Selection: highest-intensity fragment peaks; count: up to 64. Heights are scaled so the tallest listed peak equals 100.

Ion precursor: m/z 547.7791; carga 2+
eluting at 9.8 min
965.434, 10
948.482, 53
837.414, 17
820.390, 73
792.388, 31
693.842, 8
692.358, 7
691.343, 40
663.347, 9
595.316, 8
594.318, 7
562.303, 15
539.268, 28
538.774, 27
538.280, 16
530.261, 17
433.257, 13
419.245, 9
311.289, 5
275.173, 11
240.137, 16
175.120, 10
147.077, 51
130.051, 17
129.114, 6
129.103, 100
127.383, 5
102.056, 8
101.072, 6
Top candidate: RYIEEEKQ
Estimated probability: 0.98
Also possible: none found
Modifications: none | Molecular formula: C47H75N13O17 | Theoretical neutral mass: 1093.5404 Da | Precursor error: +3.0 ppm | Share of listed intensity explained: 62% | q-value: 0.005 | Source protein: Thioredoxin family protein (GFC01_01020, A0A6N7IMN0) | Position in protein: 73-80 | Neutral mass: 1093.544 Da
Peak labels: 147.08 -> y1; 275.17 -> y2; 433.26 -> b3; 562.30 -> b4; 691.34 -> b5; 820.39 -> b6; 948.48 -> b7; 130.05 -> y1-17; 129.11 -> a1; 663.35 -> a5; 792.39 -> a6; 538.77 -> parent-18(2+); 539.27 -> parent-17(2+); 101.07 -> Q immonium; 102.06 -> E immonium

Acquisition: Organism of origin: Desulfofundulus sp. TPOSR. For digestion, trypsin was used. Acquisition: HCD on Orbitrap Exploris 480.